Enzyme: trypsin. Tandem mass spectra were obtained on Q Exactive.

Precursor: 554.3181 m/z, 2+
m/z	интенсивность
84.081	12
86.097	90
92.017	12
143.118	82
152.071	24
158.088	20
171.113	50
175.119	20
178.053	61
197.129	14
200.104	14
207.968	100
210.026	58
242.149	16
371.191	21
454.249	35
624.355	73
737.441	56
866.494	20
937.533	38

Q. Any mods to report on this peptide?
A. No modifications to list.

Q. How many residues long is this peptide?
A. Length: 11 residues.

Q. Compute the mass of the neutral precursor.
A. By the relation M = (m/z − 1.00728) × 2, M is 1106.622 Da.

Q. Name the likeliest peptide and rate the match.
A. AVAELAVAAHR 99%

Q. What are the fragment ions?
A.
y1	175.12
y4	454.25
y6	624.36
y7	737.44
y8	866.49
y9	937.53
b2	171.11
b3	242.15
b4	371.19
a2	143.12
immonium L/I	86.10

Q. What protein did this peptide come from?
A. D-alanine--D-alanine ligase (ddl, A0A9R0PF04), residues 242 to 252.

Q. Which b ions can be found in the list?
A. b2, b3 and b4.

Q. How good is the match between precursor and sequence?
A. A theoretical m/z of 554.3171 puts the error at +1.8 ppm.

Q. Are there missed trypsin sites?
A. It has none.